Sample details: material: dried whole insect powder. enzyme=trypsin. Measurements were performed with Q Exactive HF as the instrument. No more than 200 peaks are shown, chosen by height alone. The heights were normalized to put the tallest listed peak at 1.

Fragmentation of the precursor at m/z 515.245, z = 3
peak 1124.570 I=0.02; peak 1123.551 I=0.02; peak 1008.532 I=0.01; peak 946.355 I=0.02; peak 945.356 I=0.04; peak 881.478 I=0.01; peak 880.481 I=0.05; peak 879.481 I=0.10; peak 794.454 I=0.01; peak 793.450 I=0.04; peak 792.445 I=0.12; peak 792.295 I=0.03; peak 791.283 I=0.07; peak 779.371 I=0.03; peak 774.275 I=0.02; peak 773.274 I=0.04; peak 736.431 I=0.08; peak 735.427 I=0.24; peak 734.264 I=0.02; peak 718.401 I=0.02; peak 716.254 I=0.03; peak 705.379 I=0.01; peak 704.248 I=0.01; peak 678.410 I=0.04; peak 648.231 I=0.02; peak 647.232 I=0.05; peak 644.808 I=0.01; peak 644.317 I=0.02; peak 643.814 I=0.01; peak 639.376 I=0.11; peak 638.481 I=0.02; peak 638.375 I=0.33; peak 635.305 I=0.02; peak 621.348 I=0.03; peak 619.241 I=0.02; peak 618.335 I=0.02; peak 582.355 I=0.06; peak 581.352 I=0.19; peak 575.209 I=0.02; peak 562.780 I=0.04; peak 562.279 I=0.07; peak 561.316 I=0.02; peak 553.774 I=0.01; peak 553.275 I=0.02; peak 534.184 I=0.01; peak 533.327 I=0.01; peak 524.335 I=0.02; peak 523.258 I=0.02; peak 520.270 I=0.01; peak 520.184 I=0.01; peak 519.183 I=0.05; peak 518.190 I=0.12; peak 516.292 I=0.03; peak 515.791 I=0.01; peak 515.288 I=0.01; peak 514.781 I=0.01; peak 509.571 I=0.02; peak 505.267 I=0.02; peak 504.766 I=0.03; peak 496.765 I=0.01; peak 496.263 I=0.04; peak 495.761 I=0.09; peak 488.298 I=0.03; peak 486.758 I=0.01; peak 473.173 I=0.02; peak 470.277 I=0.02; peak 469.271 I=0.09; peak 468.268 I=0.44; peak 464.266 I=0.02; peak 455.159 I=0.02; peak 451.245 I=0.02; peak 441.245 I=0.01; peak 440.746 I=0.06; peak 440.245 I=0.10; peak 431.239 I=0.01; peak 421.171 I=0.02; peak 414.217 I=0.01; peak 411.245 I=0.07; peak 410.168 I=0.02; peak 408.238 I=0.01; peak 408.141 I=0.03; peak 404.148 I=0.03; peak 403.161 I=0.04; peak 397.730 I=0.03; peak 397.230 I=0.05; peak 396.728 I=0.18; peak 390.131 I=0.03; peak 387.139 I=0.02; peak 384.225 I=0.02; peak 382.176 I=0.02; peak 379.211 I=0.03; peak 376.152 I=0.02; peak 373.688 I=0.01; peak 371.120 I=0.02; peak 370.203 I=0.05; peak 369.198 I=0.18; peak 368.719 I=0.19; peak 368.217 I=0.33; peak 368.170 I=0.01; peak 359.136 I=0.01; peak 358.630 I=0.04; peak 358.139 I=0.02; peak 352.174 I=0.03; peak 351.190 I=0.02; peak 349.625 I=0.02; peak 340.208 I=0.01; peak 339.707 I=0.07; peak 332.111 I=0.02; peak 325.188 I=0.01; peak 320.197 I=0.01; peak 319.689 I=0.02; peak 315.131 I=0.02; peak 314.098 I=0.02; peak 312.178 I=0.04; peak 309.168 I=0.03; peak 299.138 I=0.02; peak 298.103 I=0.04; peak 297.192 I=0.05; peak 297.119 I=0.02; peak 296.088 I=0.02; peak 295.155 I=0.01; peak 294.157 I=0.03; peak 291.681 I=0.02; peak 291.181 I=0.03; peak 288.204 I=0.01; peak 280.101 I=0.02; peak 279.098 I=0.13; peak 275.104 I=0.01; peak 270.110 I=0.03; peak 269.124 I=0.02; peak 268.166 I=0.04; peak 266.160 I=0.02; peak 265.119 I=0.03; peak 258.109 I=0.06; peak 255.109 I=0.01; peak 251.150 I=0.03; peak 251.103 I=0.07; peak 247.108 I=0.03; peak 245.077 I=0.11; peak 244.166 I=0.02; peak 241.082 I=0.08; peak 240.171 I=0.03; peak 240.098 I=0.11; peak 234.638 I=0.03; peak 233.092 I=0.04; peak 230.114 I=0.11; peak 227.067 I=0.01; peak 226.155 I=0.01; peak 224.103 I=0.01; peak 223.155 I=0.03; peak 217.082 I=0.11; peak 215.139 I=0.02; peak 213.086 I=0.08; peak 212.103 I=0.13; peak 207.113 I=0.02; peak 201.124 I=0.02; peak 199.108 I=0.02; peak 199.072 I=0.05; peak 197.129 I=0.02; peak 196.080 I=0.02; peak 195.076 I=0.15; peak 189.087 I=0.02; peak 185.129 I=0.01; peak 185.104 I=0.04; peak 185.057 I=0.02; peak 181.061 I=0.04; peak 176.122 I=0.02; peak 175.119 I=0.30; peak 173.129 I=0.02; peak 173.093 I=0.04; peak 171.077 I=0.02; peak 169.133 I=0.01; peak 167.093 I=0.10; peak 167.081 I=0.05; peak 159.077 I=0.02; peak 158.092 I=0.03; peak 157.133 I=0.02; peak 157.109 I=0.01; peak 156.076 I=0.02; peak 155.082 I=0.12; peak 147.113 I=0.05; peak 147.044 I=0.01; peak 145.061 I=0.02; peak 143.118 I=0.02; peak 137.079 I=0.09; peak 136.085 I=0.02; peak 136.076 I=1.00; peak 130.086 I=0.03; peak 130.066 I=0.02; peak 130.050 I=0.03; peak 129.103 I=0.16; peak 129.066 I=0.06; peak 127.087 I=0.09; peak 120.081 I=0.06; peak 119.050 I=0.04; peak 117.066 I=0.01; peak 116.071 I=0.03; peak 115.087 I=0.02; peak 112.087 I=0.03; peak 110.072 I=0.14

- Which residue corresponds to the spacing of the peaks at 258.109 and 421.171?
  The match is tyrosine (Y): gap 163.062, residue mass 163.063.

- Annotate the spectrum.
  110.072: imm(H) | 112.087: imm(R-NH3) | 117.066: SG-CO internal | 127.087: GP-CO internal | 136.076: imm(Y) | 137.079: imm(Y) 13C | 145.061: SG internal | 155.082: GP internal | 157.109: y1-H2O | 158.092: y1-NH3 | 175.119: y1 | 176.122: y1 13C | 185.104: y2²⁺ | 189.087: ES-CO internal | 199.072: ES-H2O internal | 212.103: GPG internal | 217.082: ES internal | 227.067: DE-H2O internal | 230.114: a2 | 234.638: y3²⁺ | 240.098: b2-H2O | 241.082: b2-NH3 | 245.077: DE internal | 251.103: YD-CO internal | 258.109: b2 | 266.160: VH(+57.02)-CO internal | 268.166: PGI internal | 279.098: YD internal | 280.101: YD internal 13C | 291.181: y4²⁺ | 291.681: y4²⁺ 13C | 294.157: VH(+57.02) internal | 299.138: SGPG internal | 314.098: DES-H2O internal | 319.689: y5²⁺ | 325.188: GPGI internal | 332.111: DES internal | 351.190: y2-H2O | 352.174: y2-NH3 | 368.217: y6²⁺ | 368.719: y6²⁺ 13C | 369.198: y2 | 370.203: y2 13C | 390.131: EYD-H2O internal | 396.728: y7²⁺ | 397.230: y7²⁺ 13C | 397.730: y7²⁺ 13C2 | 403.161: b3-H2O | 404.148: b3-NH3 | 408.141: EYD internal | 421.171: b3 | 431.239: y8-H2O²⁺ | 440.245: y8²⁺ | 440.746: y8²⁺ 13C | 441.245: y8²⁺ 13C2 | 451.245: y3-NH3 | 468.268: y3 | 469.271: y3 13C | 470.277: y3 13C2 | 495.761: y9-H2O²⁺ | 496.263: y9-H2O²⁺ 13C | 496.765: y9-H2O²⁺ 13C2 | 504.766: y9²⁺ | 505.267: y9²⁺ 13C | 509.571: precursor-NH3³⁺ | 518.190: b4-H2O | 553.275: y10-H2O²⁺ | 553.774: y10-H2O²⁺ 13C | 561.316: PGIVH(+57.02) internal | 562.279: y10²⁺ | 562.780: y10²⁺ 13C | 581.352: y4 | 582.355: y4 13C | 621.348: y5-NH3 | 638.375: y5 | 639.376: y5 13C | 643.814: y11²⁺ | 644.317: y11²⁺ 13C | 647.232: b5-H2O | 648.231: b5-H2O 13C | 718.401: y6-NH3 | 734.264: b6-H2O | 735.427: y6 | 736.431: y6 13C | 791.283: b7-H2O | 792.445: y7 | 793.450: y7 13C | 794.454: y7 13C2 | 879.481: y8 | 880.481: y8 13C | 881.478: y8 13C2 | 945.356: b9-H2O | 946.355: b9-H2O 13C | 1008.532: y9 | 1123.551: y10

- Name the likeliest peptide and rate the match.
  QEYDESGPGIVH(+57.02)R - 0.90

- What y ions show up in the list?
  y1, y2, y3, y4, y5, y6, y7, y8, y9, y10 and y11.

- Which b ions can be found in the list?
  b2 and b3.

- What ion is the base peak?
  The signal at m/z 136.076 is annotated imm(Y): the immonium ion of tyrosine.

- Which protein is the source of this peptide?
  Actin (GEV33_002595, A0A8J6HUM0, Tenebrio molitor), residues 361 to 373; it is shared, with other genes numbering 3.